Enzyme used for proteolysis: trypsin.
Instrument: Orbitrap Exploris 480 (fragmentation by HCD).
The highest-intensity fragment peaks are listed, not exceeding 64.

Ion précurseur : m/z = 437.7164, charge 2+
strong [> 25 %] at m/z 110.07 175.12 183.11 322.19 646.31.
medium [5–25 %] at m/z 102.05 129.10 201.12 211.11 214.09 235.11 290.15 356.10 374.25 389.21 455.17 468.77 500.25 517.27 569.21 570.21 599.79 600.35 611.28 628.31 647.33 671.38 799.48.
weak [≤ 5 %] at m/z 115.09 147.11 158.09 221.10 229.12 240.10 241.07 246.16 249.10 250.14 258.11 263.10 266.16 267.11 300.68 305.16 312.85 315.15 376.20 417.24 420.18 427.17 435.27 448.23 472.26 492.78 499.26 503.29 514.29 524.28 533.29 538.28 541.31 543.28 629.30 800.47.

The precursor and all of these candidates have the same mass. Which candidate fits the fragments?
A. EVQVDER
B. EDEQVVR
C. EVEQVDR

(C)

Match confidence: 99%
Peaks accounted for: 102.05 (a1+), 158.09 (y1-NH3+), 175.12 (y1+), 201.12 (a2+), 211.11 (b2-H2O+), 229.12 (b2+), 250.14 (y4-H2O++), 290.15 (y2+), 315.15 (y5-NH3++), 389.21 (y3+), 499.26 (y4-H2O+), 500.25 (y4-NH3+), 517.27 (y4+), 628.31 (y5-H2O+), 646.31 (y5+)
Another precursor seems to contribute: HCDVNIEHKAPEARK, 4+, precursor 437.47. Ions: 147.11 (y1+), 241.07 (b2+), 356.10 (b3+), 374.25 (y3+), 455.17 (b4+), 503.29 (y4+), 569.21 (b5+), 600.35 (y5+), 671.38 (y6+), 799.48 (y7+)